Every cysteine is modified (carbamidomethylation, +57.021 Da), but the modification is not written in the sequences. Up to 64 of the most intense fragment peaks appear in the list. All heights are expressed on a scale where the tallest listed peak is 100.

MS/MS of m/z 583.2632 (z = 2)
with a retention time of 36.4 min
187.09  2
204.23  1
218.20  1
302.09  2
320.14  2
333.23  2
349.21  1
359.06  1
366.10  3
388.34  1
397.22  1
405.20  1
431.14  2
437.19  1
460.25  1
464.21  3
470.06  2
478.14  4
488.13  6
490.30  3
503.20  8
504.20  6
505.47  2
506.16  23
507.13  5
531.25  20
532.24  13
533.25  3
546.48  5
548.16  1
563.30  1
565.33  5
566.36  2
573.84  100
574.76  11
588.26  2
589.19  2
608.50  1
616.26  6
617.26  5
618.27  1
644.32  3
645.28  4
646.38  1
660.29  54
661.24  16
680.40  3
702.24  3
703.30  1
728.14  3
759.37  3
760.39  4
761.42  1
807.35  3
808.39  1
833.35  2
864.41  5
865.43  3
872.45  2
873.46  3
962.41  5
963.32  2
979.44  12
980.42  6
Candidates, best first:
1. GEDGFPVMEGK 99%
Modifications: none; Formula: C50H76N12O18S; Monoisotopic mass: 1164.5121 Da; Precursor error: -0.2 ppm; Bonds covered: 6 of 10; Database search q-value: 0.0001; Neutral mass: 1164.512 Da
Peak annotations: y4 at 464.21, y6 at 660.29, y7 at 807.35, y8 at 864.41, y9 at 979.44, y9(2+) at 490.30, b3 at 302.09, b5 at 506.16, b7 at 702.24, b8 at 833.35, b5-H2O at 488.13, a5 at 478.14, precursor-H2O(2+) at 573.84, b5 iso1 at 507.13, y6 iso1 at 661.24, b7 iso1 at 703.30, y7 iso1 at 808.39, y8 iso1 at 865.43, y9 iso1 at 980.42

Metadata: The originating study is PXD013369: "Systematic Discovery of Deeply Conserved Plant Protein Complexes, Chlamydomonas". The biological source of the sample is Chlamydomonas reinhardtii. Sample details: run type: fraction series; material: whole cells; fraction: 50. The digestion used trypsin. Precursors were fragmented using CID. Fragments were measured at unit resolution, so match them within 0.5 m/z.